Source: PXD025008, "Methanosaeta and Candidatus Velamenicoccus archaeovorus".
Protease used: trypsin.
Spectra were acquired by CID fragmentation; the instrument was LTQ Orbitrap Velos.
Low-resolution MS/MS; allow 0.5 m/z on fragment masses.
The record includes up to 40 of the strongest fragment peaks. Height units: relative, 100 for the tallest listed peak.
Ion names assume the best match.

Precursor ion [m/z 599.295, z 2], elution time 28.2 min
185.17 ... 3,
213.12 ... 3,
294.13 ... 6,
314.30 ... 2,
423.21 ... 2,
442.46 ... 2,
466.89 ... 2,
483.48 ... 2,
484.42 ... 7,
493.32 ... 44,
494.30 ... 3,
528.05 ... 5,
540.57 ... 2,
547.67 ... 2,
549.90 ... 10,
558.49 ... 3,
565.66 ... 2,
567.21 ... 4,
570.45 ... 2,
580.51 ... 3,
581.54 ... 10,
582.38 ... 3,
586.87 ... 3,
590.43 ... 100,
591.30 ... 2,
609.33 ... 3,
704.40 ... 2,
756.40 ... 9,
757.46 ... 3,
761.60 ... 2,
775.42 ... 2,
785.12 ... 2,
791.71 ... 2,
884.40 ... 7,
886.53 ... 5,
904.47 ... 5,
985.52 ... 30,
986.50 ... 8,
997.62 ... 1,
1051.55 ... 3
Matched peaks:
185.17 a2
213.12 b2
294.13 y2
314.30 b3
423.21 y3
442.46 b4
493.32 y8²⁺
494.30 y4
549.90 y9²⁺
590.43 precursor-H2O²⁺
609.33 y5
704.40 b6
756.40 y6
775.42 b7
884.40 y7
886.53 b8-H2O
904.47 b8
985.52 y8
986.50 y8 13C
1051.55 b9
Hits:
1. VLTQM(+15.99)DAEFK	0.99
Mods: oxidation on M5 | Formula: C52H84N12O18S | Calculated monoisotopic mass: 1196.5747 Da | Bonds covered: 9 of 9